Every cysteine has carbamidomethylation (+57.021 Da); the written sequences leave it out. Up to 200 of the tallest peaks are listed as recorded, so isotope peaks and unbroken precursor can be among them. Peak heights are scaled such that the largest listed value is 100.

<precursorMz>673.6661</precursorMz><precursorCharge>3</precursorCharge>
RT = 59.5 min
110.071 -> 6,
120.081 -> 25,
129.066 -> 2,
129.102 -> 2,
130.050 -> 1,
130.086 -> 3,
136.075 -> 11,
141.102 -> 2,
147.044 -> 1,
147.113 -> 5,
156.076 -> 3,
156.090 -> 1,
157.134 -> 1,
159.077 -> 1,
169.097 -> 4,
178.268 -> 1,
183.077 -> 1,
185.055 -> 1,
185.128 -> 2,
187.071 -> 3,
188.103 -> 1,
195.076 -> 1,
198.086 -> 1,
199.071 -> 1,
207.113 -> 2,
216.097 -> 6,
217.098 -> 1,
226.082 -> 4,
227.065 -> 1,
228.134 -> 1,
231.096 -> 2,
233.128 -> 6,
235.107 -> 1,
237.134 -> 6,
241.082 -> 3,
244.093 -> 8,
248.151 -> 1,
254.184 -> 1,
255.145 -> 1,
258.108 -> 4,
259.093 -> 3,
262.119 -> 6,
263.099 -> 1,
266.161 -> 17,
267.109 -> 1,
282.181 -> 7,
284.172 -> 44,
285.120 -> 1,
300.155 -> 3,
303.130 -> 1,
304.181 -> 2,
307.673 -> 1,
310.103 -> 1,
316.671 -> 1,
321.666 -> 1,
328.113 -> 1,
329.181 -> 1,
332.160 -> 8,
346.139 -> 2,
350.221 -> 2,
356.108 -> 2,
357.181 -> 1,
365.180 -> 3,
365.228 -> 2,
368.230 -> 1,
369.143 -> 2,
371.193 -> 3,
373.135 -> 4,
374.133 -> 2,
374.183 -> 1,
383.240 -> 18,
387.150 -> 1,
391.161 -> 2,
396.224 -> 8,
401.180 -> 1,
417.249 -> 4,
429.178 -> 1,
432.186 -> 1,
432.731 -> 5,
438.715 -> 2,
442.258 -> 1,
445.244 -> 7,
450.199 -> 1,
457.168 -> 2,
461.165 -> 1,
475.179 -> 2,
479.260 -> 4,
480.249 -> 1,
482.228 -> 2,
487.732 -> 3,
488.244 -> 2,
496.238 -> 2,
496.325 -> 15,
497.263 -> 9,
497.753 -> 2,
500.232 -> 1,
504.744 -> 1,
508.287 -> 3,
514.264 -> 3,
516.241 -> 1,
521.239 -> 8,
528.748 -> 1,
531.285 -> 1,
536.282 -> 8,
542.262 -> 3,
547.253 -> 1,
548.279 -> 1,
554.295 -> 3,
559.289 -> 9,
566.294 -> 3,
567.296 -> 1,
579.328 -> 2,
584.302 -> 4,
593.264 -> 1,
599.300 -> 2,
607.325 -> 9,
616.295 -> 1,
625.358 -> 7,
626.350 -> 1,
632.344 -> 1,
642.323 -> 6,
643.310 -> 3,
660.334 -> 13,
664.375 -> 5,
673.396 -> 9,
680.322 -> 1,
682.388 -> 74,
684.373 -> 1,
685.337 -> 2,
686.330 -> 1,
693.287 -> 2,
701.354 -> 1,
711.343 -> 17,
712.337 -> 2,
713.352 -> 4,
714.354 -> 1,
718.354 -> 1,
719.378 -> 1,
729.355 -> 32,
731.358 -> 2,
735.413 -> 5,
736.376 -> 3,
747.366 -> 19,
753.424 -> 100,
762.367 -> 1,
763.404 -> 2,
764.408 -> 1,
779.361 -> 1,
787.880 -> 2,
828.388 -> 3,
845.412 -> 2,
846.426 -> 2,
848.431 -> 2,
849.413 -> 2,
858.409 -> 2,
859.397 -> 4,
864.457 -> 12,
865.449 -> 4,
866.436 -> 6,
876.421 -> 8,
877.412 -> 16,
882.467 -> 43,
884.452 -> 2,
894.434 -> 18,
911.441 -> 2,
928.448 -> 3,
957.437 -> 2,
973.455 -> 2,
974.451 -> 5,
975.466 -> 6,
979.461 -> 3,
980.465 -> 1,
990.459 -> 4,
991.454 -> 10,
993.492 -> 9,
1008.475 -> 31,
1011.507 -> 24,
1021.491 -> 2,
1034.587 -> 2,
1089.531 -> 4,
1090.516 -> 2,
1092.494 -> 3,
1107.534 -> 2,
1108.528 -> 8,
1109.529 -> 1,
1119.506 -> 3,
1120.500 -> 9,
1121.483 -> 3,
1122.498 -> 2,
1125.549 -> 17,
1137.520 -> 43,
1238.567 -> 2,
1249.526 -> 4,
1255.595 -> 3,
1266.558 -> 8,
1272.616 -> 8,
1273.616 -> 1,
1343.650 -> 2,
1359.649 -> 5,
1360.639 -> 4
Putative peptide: YPALNTSFNEEAGEIVHK (95%)
Molecular formula: C90H135N23O30
Monoisotopic mass: 2017.9745 Da
Share of listed intensity explained: 78%
Backbone bonds with an ion: 14 of 17
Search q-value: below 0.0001
Observed mass: 2017.976 Da
Stretches of unproven order: Y1-A3, G13-E14
Assigned peaks: 110.071 Imm-H, 120.081 Imm-F, 129.066 internal-AG, 129.102 y(1)-H2O, 130.086 y(1)-NH3, 136.075 Imm-Y, 141.102 internal-PA-CO, 147.113 y(1), 157.134 internal-AL-CO, 159.077 internal-GE-CO, 169.097 internal-PA, 185.128 internal-AL, 187.071 internal-GE, 188.103 internal-NT-CO, 198.086 internal-NT-H2O, 207.113 internal-SF-CO, 216.097 internal-NT, 217.098 internal-SF-H2O, 226.082 internal-NE-H2O, 228.134 internal-LN, 231.096 internal-EE-CO, 233.128 a(2), 235.107 internal-SF, 237.134 internal-VH, 241.082 internal-EE-H2O, 244.093 internal-NE, 258.108 internal-EAG, 259.093 internal-EE, 262.119 internal-FN, 266.161 y(2)-H2O, 282.181 internal-PAL, 284.172 y(2), 285.120 internal-NTS-H2O, 300.155 internal-GEI, 303.130 internal-NTS, 304.181 y(5)-H2O^2+, 329.181 internal-LNT, 332.160 b(3), 350.221 internal-IVH, 365.228 y(3)-H2O, 371.193 internal-AGEI, 373.135 internal-NEE, 383.240 y(3), 387.150 internal-EEAG, 391.161 internal-FNE, 396.224 internal-PALN, 417.249 a(4), 432.731 y(8)-H2O^2+, 445.244 b(4), 450.199 internal-NTSF, 479.260 internal-EIVH, 496.325 y(4), 542.262 b(5)-NH3, 559.289 b(5), 584.302 internal-PALNTS, 642.323 b(6)-H2O, 643.310 b(6)-NH3, 660.334 b(6), 664.375 y(6)-H2O, 682.388 y(6), 729.355 b(7)-H2O, 735.413 y(7)-H2O, 747.366 b(7), 753.424 y(7), 779.361 y(14)-NH3^2+, 787.880 y(14)^2+, 864.457 y(8)-H2O, 865.449 y(8)-NH3, 866.436 a(8), 876.421 b(8)-H2O, 877.412 b(8)-NH3, 882.467 y(8), 894.434 b(8), 990.459 b(9)-H2O, 991.454 b(9)-NH3, 993.492 y(9)-H2O, 1008.475 b(9), 1011.507 y(9), 1107.534 y(10)-H2O, 1108.528 y(10)-NH3, 1109.529 a(10), 1119.506 b(10)-H2O, 1120.500 b(10)-NH3, 1125.549 y(10), 1137.520 b(10), 1238.567 a(11), 1249.526 b(11)-NH3, 1255.595 y(11)-NH3, 1266.558 b(11), 1272.616 y(11), 1273.616 y(11) isotope, 1359.649 y(12)

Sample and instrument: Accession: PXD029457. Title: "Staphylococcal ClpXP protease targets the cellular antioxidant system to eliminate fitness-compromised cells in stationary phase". The sample was taken from Staphylococcus aureus. Protease used: trypsin. Instrument of acquisition: Orbitrap Fusion Lumos.